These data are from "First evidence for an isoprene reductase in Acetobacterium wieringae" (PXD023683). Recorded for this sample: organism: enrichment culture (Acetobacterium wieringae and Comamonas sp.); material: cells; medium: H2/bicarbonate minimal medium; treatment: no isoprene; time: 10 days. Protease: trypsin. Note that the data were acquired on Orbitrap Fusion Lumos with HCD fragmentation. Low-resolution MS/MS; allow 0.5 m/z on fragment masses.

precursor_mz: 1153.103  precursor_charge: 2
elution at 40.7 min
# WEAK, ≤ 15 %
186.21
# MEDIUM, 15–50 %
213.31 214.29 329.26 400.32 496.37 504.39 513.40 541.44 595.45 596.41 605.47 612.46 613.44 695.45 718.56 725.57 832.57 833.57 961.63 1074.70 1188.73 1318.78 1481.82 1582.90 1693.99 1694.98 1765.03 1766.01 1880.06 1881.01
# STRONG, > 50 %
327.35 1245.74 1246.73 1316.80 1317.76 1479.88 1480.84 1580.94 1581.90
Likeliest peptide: IVNVDALTYAGNLENLTDIEK (99%)
Molecular formula: C101H165N25O36; Calculated mass: 2304.1849 Da; Explained intensity: 86%; Bond coverage: 16 of 20; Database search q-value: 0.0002; Order not shown by the fragments: I1-V2, D18-K21
Labelled peaks:
1245.74 y11
1580.94 y14
1316.80 y12
1581.90 y14 13C
1479.88 y13
1317.76 y12 13C
1480.84 y13 13C
327.35 b3
1246.73 y11 13C
612.46 b6
513.40 a5
832.57 y7
1693.99 y15
1881.01 y17 13C
605.47 y5
1694.98 y15 13C
961.63 y8
1880.06 y17
504.39 y4
595.45 b6-17
1074.70 y9
1765.03 y16
1188.73 y10
718.56 y6
1766.01 y16 13C
541.44 b5
725.57 b7
213.31 b2
613.44 b6 13C
833.57 y7 13C